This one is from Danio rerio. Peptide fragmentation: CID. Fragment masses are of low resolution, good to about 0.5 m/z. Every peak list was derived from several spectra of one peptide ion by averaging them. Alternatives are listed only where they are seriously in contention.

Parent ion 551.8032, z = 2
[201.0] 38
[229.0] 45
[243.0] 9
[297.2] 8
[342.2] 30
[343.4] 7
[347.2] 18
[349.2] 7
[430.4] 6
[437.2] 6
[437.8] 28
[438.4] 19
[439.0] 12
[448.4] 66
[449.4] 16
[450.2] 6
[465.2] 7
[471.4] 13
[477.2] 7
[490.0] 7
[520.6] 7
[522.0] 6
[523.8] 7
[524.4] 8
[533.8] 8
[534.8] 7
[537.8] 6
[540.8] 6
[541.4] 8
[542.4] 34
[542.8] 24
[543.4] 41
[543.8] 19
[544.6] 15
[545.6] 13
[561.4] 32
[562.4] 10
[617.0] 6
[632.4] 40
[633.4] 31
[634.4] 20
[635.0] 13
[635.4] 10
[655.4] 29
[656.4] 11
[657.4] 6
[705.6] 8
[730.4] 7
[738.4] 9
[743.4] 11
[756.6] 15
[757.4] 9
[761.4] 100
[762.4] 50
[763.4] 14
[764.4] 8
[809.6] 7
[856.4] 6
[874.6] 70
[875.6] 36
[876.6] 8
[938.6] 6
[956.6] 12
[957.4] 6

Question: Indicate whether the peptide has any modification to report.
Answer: No, nothing to report.

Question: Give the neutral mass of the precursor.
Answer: First m/z − 1.00728, then × 2: 1101.592 Da.

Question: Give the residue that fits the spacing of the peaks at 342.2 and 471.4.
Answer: That is a gap of 129.2, so it matches glutamate (E) (residue mass 129.0).

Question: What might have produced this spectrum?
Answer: DLIEALTAEK [99%]

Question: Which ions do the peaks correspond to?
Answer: a2 (201.0); b2 (229.0); b3 (342.2); y3 (347.2); y4-18 (430.4); y8(2+) (437.8); y4 (448.4); y4 isotope (449.4); b4 (471.4); b5-18 (524.4); b5 (542.4); precursor-18(2+) (542.8); y5 (561.4); y5 isotope (562.4); y6 (632.4); b6 (655.4); b6 isotope (656.4); b7-18 (738.4); y7-18 (743.4); b7 (756.6); b7 isotope (757.4); y7 (761.4); y7 isotope (762.4); b8-18 (809.6); y8-18 (856.4); y8 (874.6); y8 isotope (875.6); b9-18 (938.6); b9 (956.6); b9 isotope (957.4)

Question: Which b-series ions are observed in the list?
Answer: b2, b3, b4, b5, b6, b7 and b9.

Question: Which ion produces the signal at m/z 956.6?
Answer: Peak at m/z 956.6, assigned b9: the first 9 residues (DLIEALTAE), charge 1+.